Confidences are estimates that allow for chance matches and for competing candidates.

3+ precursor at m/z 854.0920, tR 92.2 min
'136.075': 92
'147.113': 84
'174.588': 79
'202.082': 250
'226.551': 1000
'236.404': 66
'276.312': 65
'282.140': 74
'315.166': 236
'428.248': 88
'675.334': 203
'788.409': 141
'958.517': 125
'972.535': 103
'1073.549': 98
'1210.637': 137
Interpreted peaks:
- 147.113: y1
- 675.334: y6
- 788.409: y7
- 958.517: y9
- 1073.549: y10
- 202.082: b2
- 315.166: b3
- 428.248: b4
- 136.075: imm Y
Peptide call: SNLINPGLYPSEMADGLINEDAVK - probable
Modifications: none
Elemental formula: C111H178N28O39S
Precursor mass error: +0.6 ppm
From protein: NAD-binding protein (FOMPIDRAFT_152453, S8DQE6)
Neutral mass: 2559.254 Da
Residues the ladder does not order: S1-N2, N5-A14, G16-L17, N19-V23

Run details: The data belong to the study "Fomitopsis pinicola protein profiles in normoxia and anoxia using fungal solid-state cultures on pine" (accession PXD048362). Source species: Fomitopsis pinicola. The protease used was trypsin. Instrument for these spectra: Orbitrap Exploris 480.